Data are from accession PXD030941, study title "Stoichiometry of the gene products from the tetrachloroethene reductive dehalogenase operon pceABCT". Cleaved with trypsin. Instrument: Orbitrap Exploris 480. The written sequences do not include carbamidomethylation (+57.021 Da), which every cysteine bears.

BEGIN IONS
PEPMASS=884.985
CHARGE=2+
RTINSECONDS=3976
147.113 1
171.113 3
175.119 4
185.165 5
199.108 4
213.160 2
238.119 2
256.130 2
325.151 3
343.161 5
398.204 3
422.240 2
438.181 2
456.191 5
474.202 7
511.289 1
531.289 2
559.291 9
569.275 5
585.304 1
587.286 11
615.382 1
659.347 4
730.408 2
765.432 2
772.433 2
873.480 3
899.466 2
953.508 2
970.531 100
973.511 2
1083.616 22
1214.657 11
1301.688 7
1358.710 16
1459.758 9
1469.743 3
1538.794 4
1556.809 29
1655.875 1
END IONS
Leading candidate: LVPTGSMLPTIQLQDR, low; else IVPTGSMLPTIQLQDR, low
The sequence fits with Ile and with Leu.
Peaks accounted for for the first candidate:
175.119,y1 +R
531.289,y4 +LQD
659.347,y5 +Q
772.433,y6 +I
873.480,y7 +T
970.531,y8 +P
1083.616,y9 +L
1214.657,y10 +M
1301.688,y11 +S
1358.710,y12 +G
1459.758,y13 +T
1556.809,y14 +P
1655.875,y15 +V
213.160,b2 +LV
953.508,y8-NH3
1538.794,y14-H2O
185.165,a2
171.113,int(PT-CO)
199.108,int(PT)
238.119,int(PTG-H2O)
256.130,int(PTG)
343.161,int(PTGS)
474.202,int(PTGSM)
587.286,int(PTGSML)